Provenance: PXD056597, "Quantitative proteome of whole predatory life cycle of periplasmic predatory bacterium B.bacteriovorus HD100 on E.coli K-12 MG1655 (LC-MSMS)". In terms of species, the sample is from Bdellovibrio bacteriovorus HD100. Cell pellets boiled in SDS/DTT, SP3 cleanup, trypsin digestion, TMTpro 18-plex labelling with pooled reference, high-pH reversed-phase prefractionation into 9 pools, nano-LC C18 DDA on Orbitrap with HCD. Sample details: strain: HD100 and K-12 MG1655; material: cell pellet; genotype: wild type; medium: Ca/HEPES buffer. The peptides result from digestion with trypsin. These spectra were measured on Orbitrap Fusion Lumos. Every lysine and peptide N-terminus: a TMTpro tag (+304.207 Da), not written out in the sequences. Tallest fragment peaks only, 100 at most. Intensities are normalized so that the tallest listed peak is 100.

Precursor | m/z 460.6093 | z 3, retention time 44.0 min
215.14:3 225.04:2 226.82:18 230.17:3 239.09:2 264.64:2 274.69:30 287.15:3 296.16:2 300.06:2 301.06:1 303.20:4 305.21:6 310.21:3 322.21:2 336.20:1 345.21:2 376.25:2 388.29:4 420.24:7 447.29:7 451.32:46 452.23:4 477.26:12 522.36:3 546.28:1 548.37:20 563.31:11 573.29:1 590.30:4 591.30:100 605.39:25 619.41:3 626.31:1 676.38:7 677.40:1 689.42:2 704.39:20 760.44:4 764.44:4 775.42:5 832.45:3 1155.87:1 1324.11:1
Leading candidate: DGNIAGPK (almost certain)
Monoisotopic mass: 1378.8066 Da | Bonds covered: 7 of 7 | Source protein: DNA repair protein RadA (radA, Q6MJQ7) | Precursor neutral mass: 1378.806 Da
Fragment ions:
274.69  y2++
303.20  y3++
305.21  tag ion
420.24  b1
451.32  y1
477.26  b2
548.37  y2
563.31  a3
573.29  b3-H2O
591.30  b3
605.39  y3
704.39  b4
775.42  b5
832.45  b6